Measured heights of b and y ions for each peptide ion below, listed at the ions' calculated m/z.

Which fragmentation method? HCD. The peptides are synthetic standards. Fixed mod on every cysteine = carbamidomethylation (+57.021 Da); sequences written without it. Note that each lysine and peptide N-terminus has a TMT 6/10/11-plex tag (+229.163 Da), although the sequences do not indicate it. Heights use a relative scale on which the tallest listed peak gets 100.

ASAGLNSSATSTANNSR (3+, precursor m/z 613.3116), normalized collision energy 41
175.119 33 y(1)
262.151 20 y(2)
301.207 10 b(1)
376.194 3 y(3)
388.239 9 b(2)
459.276 19 b(3)
490.237 12 y(4)
516.298 100 b(4)
561.274 22 y(5)
629.382 59 b(5)
662.322 21 y(6)
743.425 17 b(6)
749.354 21 y(7)
850.401 23 y(8)
921.438 11 y(9)
1008.470 4 y(10)
1095.503 4 y(11)

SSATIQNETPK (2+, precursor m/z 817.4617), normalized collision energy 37
317.202 8 b(1)
376.276 7 y(1)
404.234 7 b(2)
473.328 50 y(2)
475.271 11 b(3)
574.376 10 y(3)
576.319 24 b(4)
689.403 13 b(5)
703.419 4 y(4)
817.462 100 y(5)
931.505 6 b(7)
945.520 6 y(6)
1058.604 3 y(7)
1060.547 11 b(8)
1159.652 3 y(8)
1161.595 9 b(9)
1230.689 1 y(9)
1317.721 1 y(10)

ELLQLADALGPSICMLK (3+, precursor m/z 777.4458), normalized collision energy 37
359.213 6 b(1)
376.276 67 y(1)
390.719 4 y(4) 2+
472.297 16 b(2)
489.360 38 y(2)
539.304 9 y(7) 2+
585.381 28 b(3)
620.400 100 y(3)
713.440 72 b(4)
780.431 52 y(4)
826.524 23 b(5)
893.515 11 y(5)
897.561 12 b(6)
980.547 10 y(6)
1012.588 33 b(7)
1077.600 24 y(7)
1083.625 30 b(8)
1134.621 19 y(8)
1196.709 9 b(9)
1253.730 7 b(10)

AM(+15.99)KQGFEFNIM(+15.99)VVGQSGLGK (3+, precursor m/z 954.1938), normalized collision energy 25
433.297 40 y(2)
603.403 40 y(4)
690.435 40 y(5)
764.405 20 b(9) 2+
820.947 40 b(10) 2+
875.515 100 y(7)
894.465 40 b(11) 2+
943.999 60 b(12) 2+
974.583 40 y(8)
993.533 100 b(13) 2+
1022.044 20 b(14) 2+
1073.652 20 y(9)
1086.073 20 b(15) 2+

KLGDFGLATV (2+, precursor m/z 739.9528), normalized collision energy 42
118.086 3 y(1)
219.134 17 y(2)
510.318 24 b(5) 2+
538.829 100 b(6) 2+
587.428 10 b(1)
595.371 26 b(7) 2+
630.889 8 b(8) 2+
700.512 2 b(2)
872.561 10 b(4)
1019.629 2 b(5)
1076.651 9 b(6)
1189.734 2 b(7)

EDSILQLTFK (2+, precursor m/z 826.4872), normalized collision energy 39
359.213 39 b(1)
376.276 73 y(1)
474.240 100 b(2)
523.344 48 y(2)
561.272 73 b(3)
624.392 52 y(3)
674.356 61 b(4)
737.476 34 y(4)
787.440 45 b(5)
865.534 19 y(5)
915.498 44 b(6)
978.619 19 y(6)
1028.583 15 b(7)
1091.703 3 y(7)
1129.630 6 b(8)
1178.735 8 y(8)
1276.699 2 b(9)
1293.762 3 y(9)

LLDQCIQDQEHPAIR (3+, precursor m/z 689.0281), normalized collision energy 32
175.119 21 y(1)
228.650 1 y(4) 2+
288.203 5 y(2)
297.180 16 y(5) 2+
343.254 10 b(1)
359.240 11 y(3)
361.701 2 y(6) 2+
425.730 4 y(7) 2+
456.293 100 y(4)
483.244 7 y(8) 2+
547.273 7 y(9) 2+
571.365 43 b(3)
593.352 42 y(5)
603.815 4 y(10) 2+
683.830 3 y(11) 2+
699.424 54 b(4)
722.394 26 y(6)
747.860 2 y(12) 2+
805.396 18 b(11) 2+
850.453 25 y(7)
853.922 2 b(12) 2+
859.455 69 b(5)
889.441 6 b(13) 2+
945.983 5 b(14) 2+
965.480 46 y(8)
972.539 30 b(6)
1093.538 45 y(9)
1100.597 10 b(7)
1206.623 7 y(10)
1215.624 14 b(8)
1343.683 4 b(9)
1366.653 2 y(11)
1472.725 12 b(10)

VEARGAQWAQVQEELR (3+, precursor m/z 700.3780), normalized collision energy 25
288.203 73 y(2)
329.239 3 b(1)
343.213 9 b(4) 2+
417.246 13 y(3)
458.281 21 b(2)
471.272 7 b(7) 2+
546.288 2 y(4)
564.312 4 b(8) 2+
599.830 12 b(9) 2+
663.859 19 b(10) 2+
713.394 14 b(11) 2+
773.415 9 y(6)
777.423 13 b(12) 2+
821.426 31 y(14) 2+
841.944 28 b(13) 2+
885.948 7 y(15) 2+
901.474 12 y(7)
906.466 100 b(14) 2+
963.008 18 b(15) 2+
972.511 56 y(8)
1158.590 7 y(9)

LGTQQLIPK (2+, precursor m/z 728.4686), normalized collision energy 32
343.254 12 b(1)
376.276 6 y(1)
400.276 5 b(2)
473.328 100 y(2)
501.323 6 b(3)
557.345 2 y(8) 2+
586.413 11 y(3)
629.382 9 b(4)
699.497 5 y(4)
757.441 23 b(5)
827.555 4 y(5)
870.525 37 b(6)
955.614 8 y(6)
983.609 47 b(7)
1056.661 2 y(7)
1113.683 6 y(8)

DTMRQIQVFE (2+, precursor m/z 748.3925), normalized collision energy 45
148.060 26 y(1)
295.129 38 y(2)
345.197 100 b(1)
431.226 38 b(5) 2+
446.245 84 b(2)
487.768 22 b(6) 2+
551.797 41 b(7) 2+
576.298 16 y(9) 2+
577.285 62 b(3)
601.332 4 b(8) 2+
674.866 2 b(9) 2+
733.386 38 b(4)
861.445 4 b(5)
919.500 4 y(7)
974.529 7 b(6)
1050.540 2 y(8)
1102.588 4 b(7)
1151.588 13 y(9)

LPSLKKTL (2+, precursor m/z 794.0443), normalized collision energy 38
343.254 98 b(1)
440.307 3 b(2)
474.336 3 y(4) 2+
499.344 4 b(5) 2+
527.339 6 b(3)
530.878 2 y(5) 2+
574.394 3 y(6) 2+
590.407 10 y(3)
622.921 100 y(7) 2+
640.423 6 b(4)
677.973 13 b(6) 2+
728.497 7 b(7) 2+
947.665 11 y(4)
997.681 5 b(5)
1060.749 5 y(5)
1147.781 6 y(6)
1244.834 98 y(7)